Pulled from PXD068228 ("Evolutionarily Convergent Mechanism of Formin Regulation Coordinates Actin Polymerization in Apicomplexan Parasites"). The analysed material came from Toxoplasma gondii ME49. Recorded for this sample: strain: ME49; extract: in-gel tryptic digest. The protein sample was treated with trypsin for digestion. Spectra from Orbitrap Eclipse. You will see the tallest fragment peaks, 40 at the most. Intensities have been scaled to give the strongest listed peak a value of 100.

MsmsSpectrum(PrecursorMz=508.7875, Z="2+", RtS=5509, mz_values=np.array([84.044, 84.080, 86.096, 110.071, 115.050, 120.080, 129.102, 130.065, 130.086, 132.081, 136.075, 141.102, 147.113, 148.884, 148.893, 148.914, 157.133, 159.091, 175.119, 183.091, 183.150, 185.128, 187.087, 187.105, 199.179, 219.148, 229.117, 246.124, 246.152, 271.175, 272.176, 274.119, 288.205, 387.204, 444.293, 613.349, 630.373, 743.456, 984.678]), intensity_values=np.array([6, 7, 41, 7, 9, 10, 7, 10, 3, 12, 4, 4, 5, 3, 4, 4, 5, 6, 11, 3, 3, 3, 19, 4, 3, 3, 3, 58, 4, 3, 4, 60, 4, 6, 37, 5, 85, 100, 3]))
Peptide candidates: {"SWLWGVLR": "99%"}
Modifications: none
Chemical formula: C50H73N13O10
Precursor error: +0.1 ppm
Intensity explained: 74%
Backbone bonds with an ion: 5 of 7
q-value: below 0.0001
Protein: Regulator of chromosome condensation (RCC1) repeat-containing protein (TGME49_249000, A0A125YSR5)
Position in protein: 359-366
Organism: Toxoplasma gondii
Neutral mass: 1015.560 Da
Order not shown by the fragments: S1-W2, G5-V6
Marked peaks: 86.096 (immonium L/I) | 159.091 (immonium W) | 175.119 (y1) | 246.124 (a2) | 271.175 (y2-NH3) | 274.119 (b2) | 288.205 (y2) | 387.204 (b3) | 444.293 (y4) | 613.349 (y5-NH3) | 630.373 (y5) | 743.456 (y6)